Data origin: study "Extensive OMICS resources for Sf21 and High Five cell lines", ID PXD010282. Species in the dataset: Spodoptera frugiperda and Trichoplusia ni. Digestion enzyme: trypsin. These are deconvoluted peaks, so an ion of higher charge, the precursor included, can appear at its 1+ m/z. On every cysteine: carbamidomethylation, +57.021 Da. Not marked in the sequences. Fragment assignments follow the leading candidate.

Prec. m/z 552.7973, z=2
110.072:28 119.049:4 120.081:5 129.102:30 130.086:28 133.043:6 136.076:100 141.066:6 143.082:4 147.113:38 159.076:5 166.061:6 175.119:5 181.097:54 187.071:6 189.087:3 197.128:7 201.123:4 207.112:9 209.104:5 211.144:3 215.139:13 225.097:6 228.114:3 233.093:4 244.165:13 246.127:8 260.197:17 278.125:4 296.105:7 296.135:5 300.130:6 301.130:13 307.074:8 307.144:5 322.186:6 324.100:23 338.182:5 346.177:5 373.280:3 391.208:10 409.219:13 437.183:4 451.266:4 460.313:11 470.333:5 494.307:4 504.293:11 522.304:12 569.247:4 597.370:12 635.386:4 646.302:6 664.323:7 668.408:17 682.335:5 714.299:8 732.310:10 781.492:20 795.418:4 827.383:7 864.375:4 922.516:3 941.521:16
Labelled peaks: 147.113 = y1 +K | 260.197 = y2 +I | 373.280 = y3 +I | 460.313 = y4 +S | 597.370 = y5 +H | 668.408 = y6 +A | 781.492 = y7 +L | 941.521 = y8 +C | 324.100 = b2 +YC | 437.183 = b3 +L | 732.310 = b6 +AHS | 129.102 = y1-H2O | 130.086 = y1-NH3 | 714.299 = b6-H2O | 827.383 = b7-H2O | 296.105 = a2 | 201.123 = SI internal | 209.104 = AH internal | 225.097 = HS internal | 278.125 = AHS-H2O internal | 296.135 = AHS internal | 322.186 = LAH internal | 338.182 = HSI internal | 409.219 = LAHS internal | 451.266 = HSII internal | 110.072 = imm H | 133.043 = imm C(cam) | 136.076 = imm Y
Peptide: YCLAHSIIK
Assignment confidence: 0.99
Mods: only the fixed ones
Formula: C50H81N13O13S
Calculated monoisotopic mass: 1103.5798 Da
Intensity explained: 61%
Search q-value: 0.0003
Observed mass: 1103.580 Da
Order not shown by the fragments: none